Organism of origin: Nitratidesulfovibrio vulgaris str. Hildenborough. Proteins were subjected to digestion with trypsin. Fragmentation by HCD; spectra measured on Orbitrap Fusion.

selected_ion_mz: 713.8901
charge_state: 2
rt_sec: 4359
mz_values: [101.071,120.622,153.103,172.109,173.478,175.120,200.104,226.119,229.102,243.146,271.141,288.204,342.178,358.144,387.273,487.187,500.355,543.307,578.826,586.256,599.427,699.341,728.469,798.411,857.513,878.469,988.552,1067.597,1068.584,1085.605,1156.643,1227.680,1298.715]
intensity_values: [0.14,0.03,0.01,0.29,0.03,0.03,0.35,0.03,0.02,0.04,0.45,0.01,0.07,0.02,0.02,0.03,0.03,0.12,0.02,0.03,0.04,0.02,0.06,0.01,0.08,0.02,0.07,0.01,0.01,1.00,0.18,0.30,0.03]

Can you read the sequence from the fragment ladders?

Precursor record: m/z 713.8901 | charge 2+ | neutral mass 1425.766 Da.

Reading from the C-terminal end, the y series starts at water plus a proton (19.018):
y1 175.120: +156.102 = R
y2 288.204: +113.084 = L/I
y3 387.273: +99.069 = V
y4 500.355: +113.082 = L/I
y5 599.427: +99.072 = V
y6 728.469: +129.042 = E
y7 857.513: +129.044 = E
y8 988.552: +131.039 = M
y9 1085.605: +97.053 = P
y10 1156.643: +71.038 = A
y11 1227.680: +71.037 = A
y12 1298.715: +71.035 = A
The gap from the last y ion to the whole peptide (MH+) is 128.06, which corresponds to A with the terminal +57.02

b fragments, read from the N-terminus, starting with one proton (1.007):
b2 200.104: +199.097 = a gap, perhaps A + Q
b3 271.141: +71.037 = A
b4 342.178: +71.037 = A

Sequence matched: [+57.0215]-AAAAPMEEVIVLR (theoretical mass 1425.765 Da). Caveat: nothing in these steps tells L from I.

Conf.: 85%
Ions assigned:
y9 1085.605
b3 271.141
b2 200.104
y11 1227.680
a2 172.109
y10 1156.643
a1 101.071
y9 2+ 543.307
y7 857.513
y8 988.552
b4 342.178
y6 728.469
y5 599.427
a3 243.146
y1 175.120
int PMEEV 586.256
y4 500.355
int PMEE 487.187
y12 1298.715
y3 387.273
int PMEEVI 699.341
int PME 358.144
y10 2+ 578.826
int PM 229.102
y2 288.204
y9-H2O 1067.597
y9-NH3 1068.584